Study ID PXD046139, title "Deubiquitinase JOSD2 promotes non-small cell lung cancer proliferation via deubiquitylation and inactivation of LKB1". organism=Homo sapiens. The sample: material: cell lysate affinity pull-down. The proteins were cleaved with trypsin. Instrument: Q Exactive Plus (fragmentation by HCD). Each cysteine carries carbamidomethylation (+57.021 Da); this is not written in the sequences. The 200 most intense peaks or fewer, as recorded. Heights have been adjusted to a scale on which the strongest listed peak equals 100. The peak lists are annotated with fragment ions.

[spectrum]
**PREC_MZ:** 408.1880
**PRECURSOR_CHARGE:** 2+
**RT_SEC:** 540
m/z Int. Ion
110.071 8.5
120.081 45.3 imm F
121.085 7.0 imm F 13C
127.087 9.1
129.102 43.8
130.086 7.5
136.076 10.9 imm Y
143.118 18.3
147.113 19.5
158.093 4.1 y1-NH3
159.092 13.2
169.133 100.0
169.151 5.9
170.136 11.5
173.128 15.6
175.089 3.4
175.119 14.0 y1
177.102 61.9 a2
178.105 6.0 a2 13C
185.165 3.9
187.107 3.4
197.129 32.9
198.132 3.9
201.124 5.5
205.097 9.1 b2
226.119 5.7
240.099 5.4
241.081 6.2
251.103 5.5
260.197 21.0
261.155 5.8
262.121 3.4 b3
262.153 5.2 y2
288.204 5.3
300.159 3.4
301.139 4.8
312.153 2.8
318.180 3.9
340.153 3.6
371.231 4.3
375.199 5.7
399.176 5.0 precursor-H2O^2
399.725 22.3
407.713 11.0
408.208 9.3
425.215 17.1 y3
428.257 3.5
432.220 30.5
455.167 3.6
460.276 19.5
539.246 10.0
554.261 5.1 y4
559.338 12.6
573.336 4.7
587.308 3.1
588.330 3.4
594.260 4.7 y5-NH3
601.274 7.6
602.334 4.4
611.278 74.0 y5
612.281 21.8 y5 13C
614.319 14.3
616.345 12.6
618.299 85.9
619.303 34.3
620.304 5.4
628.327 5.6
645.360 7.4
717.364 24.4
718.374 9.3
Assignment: GFGEYSR, probable
PTMs: none
Formula: C36H50N10O12
Calculated mass: 814.3610 Da
Cleavages seen: 5 of 6
Protein match: BRCA1-A complex subunit Abraxas 1 (ABRAXAS1, Q6UWZ7)
Residues: 399-405
Taxon: Homo sapiens
Order not shown by the fragments: G1-F2